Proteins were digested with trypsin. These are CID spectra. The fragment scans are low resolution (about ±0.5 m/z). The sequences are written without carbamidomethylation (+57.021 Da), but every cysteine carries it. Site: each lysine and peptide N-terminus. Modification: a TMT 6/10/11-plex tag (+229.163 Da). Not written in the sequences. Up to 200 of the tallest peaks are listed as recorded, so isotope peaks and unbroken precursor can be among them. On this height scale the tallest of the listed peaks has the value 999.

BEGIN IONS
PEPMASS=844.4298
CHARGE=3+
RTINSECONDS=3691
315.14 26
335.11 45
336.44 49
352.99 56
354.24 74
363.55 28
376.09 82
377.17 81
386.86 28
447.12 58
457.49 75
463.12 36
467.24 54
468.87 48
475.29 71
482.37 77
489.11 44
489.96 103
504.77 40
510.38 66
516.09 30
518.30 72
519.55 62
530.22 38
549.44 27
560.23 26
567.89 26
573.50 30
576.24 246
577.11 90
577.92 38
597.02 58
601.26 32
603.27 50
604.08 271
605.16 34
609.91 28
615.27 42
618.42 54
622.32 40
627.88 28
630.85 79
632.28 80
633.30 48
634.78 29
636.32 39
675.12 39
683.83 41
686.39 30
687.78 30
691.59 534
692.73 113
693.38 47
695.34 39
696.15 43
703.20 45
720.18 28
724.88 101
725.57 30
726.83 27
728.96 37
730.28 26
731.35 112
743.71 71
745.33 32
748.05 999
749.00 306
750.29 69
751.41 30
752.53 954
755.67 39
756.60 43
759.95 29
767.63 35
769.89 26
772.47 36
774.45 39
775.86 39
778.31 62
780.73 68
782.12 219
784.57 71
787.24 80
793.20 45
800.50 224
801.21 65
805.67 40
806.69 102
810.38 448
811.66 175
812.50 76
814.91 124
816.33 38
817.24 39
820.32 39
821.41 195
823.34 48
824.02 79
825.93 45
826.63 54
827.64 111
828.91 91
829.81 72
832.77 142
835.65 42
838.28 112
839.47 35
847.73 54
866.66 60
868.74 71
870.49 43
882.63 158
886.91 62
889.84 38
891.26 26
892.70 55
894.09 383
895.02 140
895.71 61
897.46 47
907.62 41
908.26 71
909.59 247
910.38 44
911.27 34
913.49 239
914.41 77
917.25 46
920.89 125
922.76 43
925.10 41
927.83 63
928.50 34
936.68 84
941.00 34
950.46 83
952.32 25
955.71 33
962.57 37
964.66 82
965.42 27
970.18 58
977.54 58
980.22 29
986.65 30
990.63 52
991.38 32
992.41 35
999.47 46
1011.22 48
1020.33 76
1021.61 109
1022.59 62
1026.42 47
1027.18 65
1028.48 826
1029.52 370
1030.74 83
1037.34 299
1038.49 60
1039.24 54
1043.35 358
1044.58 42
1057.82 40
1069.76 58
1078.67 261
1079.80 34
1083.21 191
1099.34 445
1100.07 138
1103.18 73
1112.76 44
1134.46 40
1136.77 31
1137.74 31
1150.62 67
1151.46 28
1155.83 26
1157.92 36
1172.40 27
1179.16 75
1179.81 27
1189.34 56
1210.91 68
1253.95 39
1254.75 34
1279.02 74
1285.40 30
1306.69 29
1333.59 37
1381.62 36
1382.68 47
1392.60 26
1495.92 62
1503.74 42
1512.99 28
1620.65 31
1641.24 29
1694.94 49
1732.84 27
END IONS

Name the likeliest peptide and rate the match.
GTSEPVLDPQQIQAFDQLCR [secure]

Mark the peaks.
335.11 y2+, 475.29 b3+, 576.24 y4+, 577.11 y4+ isotope, 604.08 b4+, 605.16 b4+ isotope, 691.59 b11++, 748.05 b12++, 752.53 y12++, 800.50 b6+, 810.38 y13++, 821.41 y6-NH3+, 838.28 y6+, 839.47 y6+ isotope, 909.59 y7+, 913.49 b7+, 914.41 b7+ isotope, 920.89 b15++, 964.66 y16++, 1028.48 b8+, 1029.52 b8+ isotope, 1037.34 y8+, 1038.49 y8+ isotope, 1099.34 b18++, 1150.62 y9+, 1151.46 y9+ isotope, 1381.62 b11+, 1503.74 y12+

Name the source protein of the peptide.
Vacuolar protein sorting-associated protein 8 homolog (VPS8, Q8N3P4), residues 1353 to 1372.

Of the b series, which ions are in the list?
b3, b4, b6, b7, b8, b11, b12, b15 and b18.

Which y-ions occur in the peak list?
y2, y4, y6, y7, y8, y9, y12, y13 and y16.

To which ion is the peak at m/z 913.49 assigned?
m/z 913.49 is b7+: the first 7 residues (GTSEPVL), charge 1+.